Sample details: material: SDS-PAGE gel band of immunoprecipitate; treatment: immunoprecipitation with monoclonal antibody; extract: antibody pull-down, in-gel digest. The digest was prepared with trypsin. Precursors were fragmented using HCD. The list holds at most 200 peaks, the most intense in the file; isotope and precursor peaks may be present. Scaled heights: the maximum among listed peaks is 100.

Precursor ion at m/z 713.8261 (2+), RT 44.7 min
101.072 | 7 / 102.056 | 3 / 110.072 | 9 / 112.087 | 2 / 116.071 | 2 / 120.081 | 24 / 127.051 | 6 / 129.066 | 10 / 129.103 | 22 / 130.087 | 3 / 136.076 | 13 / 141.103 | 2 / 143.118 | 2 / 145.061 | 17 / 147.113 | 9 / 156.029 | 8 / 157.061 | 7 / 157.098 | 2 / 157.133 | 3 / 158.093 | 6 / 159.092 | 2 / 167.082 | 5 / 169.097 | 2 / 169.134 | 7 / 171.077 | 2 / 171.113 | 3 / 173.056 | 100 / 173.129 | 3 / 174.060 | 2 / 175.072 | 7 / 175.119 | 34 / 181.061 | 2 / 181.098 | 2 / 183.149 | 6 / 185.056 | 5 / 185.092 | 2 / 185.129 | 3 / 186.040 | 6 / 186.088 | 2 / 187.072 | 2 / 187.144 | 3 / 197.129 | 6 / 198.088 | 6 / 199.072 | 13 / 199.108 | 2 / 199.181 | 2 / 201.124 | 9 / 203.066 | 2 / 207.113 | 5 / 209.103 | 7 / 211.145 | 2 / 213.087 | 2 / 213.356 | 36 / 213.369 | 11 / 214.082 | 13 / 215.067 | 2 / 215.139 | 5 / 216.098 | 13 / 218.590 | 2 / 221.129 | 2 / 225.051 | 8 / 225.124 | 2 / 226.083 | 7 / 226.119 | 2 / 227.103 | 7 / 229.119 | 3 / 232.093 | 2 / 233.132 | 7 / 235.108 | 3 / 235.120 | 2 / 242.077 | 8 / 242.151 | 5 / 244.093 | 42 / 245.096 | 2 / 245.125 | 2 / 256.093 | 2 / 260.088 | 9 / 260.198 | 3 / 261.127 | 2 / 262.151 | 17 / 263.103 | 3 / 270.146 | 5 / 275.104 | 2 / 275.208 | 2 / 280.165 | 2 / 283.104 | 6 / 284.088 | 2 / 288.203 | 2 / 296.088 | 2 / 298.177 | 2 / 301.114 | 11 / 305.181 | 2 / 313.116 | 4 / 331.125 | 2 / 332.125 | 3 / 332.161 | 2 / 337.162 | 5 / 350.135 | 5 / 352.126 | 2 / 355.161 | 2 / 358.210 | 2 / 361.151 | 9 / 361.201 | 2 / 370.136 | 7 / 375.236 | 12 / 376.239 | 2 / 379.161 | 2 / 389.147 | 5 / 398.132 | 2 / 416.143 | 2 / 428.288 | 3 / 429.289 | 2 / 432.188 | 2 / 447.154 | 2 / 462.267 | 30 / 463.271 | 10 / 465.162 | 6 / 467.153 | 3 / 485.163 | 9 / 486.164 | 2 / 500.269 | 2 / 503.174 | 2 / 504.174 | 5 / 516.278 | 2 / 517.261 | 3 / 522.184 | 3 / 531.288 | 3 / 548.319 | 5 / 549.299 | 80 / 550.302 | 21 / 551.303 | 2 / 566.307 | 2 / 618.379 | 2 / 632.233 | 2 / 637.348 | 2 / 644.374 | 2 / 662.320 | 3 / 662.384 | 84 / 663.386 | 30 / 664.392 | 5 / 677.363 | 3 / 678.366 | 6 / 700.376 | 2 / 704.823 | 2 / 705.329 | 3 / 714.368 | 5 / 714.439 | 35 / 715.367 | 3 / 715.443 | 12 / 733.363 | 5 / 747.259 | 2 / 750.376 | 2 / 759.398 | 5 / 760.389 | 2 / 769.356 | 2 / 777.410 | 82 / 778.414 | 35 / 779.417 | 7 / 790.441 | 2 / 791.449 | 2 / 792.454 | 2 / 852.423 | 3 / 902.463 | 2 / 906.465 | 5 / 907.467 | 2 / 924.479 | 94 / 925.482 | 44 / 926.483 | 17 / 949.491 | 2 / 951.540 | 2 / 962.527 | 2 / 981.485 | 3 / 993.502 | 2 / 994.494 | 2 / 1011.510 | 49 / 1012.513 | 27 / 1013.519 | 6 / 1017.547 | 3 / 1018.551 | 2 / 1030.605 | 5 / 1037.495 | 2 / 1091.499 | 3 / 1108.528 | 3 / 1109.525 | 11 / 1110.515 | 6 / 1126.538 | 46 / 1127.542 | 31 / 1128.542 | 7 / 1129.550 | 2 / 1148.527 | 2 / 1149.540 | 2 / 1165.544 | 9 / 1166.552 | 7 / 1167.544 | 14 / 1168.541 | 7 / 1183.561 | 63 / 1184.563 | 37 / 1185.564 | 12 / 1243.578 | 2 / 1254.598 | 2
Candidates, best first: {"DGAGN(deam)SFDLSSLSR": "firm, 99%"}
Chemical formula: C58H91N17O25; Explained intensity: 71%; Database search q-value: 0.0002; Observed mass: 1425.638 Da; Order not shown by the fragments: D1-G2
Identified fragments:
ion	m/z
internal GA-CO	101.072
imm(R-NH3)	112.087
imm(F)	120.081
internal GA	129.066
a2	145.061
internal SS-H2O	157.061
y1-NH3	158.093
b2	173.056
internal LS-CO	173.129
b2 M+1	174.060
internal SS	175.072
y1	175.119
internal N(deam)S-H2O	185.056
internal GAG	186.088
internal LS	201.124
internal N(deam)S	203.066
internal SF-CO	207.113
a3	216.098
b3-H2O	226.083
internal DL	229.119
internal SF	235.108
internal GN(deam)S-H2O	242.077
b3	244.093
b3 M+1	245.096
y2-NH3	245.125
internal GN(deam)S	260.088
y2	262.151
internal FD	263.103
b4-H2O	283.104
b4	301.114
internal AGN(deam)S	331.125
internal N(deam)SF-H2O	332.125
internal N(deam)SF	350.135
y3-NH3	358.210
y3	375.236
y3 M+1	376.239
b5-H2O	398.132
b5	416.143
y4	462.267
y4 M+1	463.271
internal N(deam)SFD	465.162
b6-H2O	485.163
b6-H2O M+1	486.164
b6	503.174
y5-H2O	531.288
y5	549.299
y5 M+1	550.302
y5 M+2	551.303
b7-H2O	632.233
y6-H2O	644.374
y6	662.384
y6 M+1	663.386
y6 M+2	664.392
precursor-H2O(2+)	704.823
precursor-H2O(2+) M+1	705.329
b8-H2O	747.259
y7-H2O	759.398
y7-NH3	760.389
y7	777.410
y7 M+1	778.414
y7 M+2	779.417
y8-H2O	906.465
y8-H2O M+1	907.467
y8	924.479
y8 M+1	925.482
y8 M+2	926.483
y9-H2O	993.502
y9	1011.510
y9 M+1	1012.513
y9 M+2	1013.519
y10-H2O	1108.528
y10	1126.538
y10 M+1	1127.542
y10 M+2	1128.542
y10 M+3	1129.550
y11-H2O	1165.544
y11-H2O M+1	1166.552
y11	1183.561
y11 M+1	1184.563
y11 M+2	1185.564
y12	1254.598